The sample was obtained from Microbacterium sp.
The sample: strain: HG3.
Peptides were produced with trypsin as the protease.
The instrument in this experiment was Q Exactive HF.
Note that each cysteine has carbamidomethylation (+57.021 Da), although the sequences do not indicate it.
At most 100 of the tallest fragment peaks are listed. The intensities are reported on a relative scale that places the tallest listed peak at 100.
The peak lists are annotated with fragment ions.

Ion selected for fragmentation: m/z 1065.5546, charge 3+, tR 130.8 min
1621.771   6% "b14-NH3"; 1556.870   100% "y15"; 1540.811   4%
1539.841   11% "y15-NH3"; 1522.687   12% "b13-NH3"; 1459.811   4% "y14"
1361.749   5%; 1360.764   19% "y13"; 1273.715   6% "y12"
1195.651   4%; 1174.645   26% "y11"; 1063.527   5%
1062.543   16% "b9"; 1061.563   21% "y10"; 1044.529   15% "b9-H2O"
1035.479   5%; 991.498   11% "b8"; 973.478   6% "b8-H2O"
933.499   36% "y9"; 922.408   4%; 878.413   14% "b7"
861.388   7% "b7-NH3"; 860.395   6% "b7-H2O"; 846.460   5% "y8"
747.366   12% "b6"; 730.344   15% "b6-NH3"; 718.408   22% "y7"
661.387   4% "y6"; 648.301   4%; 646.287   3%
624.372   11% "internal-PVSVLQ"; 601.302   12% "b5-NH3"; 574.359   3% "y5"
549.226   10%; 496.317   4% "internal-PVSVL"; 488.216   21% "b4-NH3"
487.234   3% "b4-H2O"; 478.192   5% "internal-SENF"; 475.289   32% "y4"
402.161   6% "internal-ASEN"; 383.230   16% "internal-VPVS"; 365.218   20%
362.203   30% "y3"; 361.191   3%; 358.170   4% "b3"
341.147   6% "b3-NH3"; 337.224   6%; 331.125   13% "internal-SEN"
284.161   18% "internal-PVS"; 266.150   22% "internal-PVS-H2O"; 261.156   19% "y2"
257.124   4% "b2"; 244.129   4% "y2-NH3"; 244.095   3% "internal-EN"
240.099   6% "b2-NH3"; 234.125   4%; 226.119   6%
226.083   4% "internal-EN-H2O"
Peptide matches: {"QQTFLEMIASENFVPVSVLQSQGSVLTNK": "high, 99%"}
Modifications: none | Elemental formula: C141H228N36O46S | Calculated monoisotopic mass: 3193.6329 Da | Precursor mass error: +2.8 ppm | Intensity explained: 88% | Bond coverage: 20 of 28 | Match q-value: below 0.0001 | Protein match: Serine hydroxymethyltransferase (NMQ05_05625, A0ACD4B882) | Position in protein: 28-56